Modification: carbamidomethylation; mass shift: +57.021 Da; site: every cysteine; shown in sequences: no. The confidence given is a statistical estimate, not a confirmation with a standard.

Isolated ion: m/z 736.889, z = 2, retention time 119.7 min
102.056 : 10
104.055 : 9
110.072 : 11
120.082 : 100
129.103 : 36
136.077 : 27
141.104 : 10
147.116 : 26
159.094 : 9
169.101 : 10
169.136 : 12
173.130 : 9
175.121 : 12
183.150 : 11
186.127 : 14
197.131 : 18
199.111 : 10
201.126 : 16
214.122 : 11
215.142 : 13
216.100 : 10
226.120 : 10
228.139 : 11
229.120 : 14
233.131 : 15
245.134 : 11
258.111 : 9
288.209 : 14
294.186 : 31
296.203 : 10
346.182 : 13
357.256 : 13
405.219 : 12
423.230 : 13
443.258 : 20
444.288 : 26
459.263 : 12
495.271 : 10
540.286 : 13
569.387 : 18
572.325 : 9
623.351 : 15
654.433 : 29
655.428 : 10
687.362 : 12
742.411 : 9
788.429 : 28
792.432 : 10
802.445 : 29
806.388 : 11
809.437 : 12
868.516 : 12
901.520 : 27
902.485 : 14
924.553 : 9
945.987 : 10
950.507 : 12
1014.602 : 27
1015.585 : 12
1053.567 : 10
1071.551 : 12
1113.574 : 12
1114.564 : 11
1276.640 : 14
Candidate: VPYYDLFMPSLK 80%; alternatively VPYYDIFMPSLK 10%
Mass alone cannot separate the I and L versions.
Measured neutral mass: 1471.763 Da
Marked peaks (top candidate):
102.056 : 10 = unknown
104.055 : 9 = M immonium
110.072 : 11 = unknown
120.082 : 100 = F immonium
129.103 : 36 = y1-H2O+
136.077 : 27 = Y immonium
141.104 : 10 = unknown
147.116 : 26 = y1+
159.094 : 9 = unknown
169.101 : 10 = unknown
169.136 : 12 = a2+
173.130 : 9 = unknown
175.121 : 12 = unknown
183.150 : 11 = unknown
186.127 : 14 = unknown
197.131 : 18 = b2+
199.111 : 10 = unknown
201.126 : 16 = unknown
214.122 : 11 = unknown
215.142 : 13 = unknown
216.100 : 10 = unknown
226.120 : 10 = unknown
228.139 : 11 = unknown
229.120 : 14 = unknown
233.131 : 15 = unknown
245.134 : 11 = unknown
258.111 : 9 = unknown
288.209 : 14 = unknown
294.186 : 31 = unknown
296.203 : 10 = unknown
346.182 : 13 = unknown
357.256 : 13 = unknown
405.219 : 12 = unknown
423.230 : 13 = unknown
443.258 : 20 = unknown
444.288 : 26 = y4+
459.263 : 12 = unknown
495.271 : 10 = unknown
540.286 : 13 = unknown
569.387 : 18 = unknown
572.325 : 9 = unknown
623.351 : 15 = unknown
654.433 : 29 = unknown
655.428 : 10 = unknown
687.362 : 12 = y11++
742.411 : 9 = unknown
788.429 : 28 = unknown
792.432 : 10 = unknown
802.445 : 29 = unknown
806.388 : 11 = unknown
809.437 : 12 = unknown
868.516 : 12 = unknown
901.520 : 27 = unknown
902.485 : 14 = unknown
924.553 : 9 = unknown
945.987 : 10 = unknown
950.507 : 12 = y8+
1014.602 : 27 = unknown
1015.585 : 12 = unknown
1053.567 : 10 = unknown
1071.551 : 12 = unknown
1113.574 : 12 = y9+
1114.564 : 11 = unknown
1276.640 : 14 = y10+

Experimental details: Origin (species): Homo sapiens. Urea lysis, FASP trypsin digestion; nanoLC (EASY nLC 1200, 30 cm C18, 150 min gradient) on Q Exactive HF-X, data-dependent acquisition, HCD top 60. Sample conditions: strain: HK-2; material: cells. The digest was prepared with trypsin. The fragmentation method was HCD.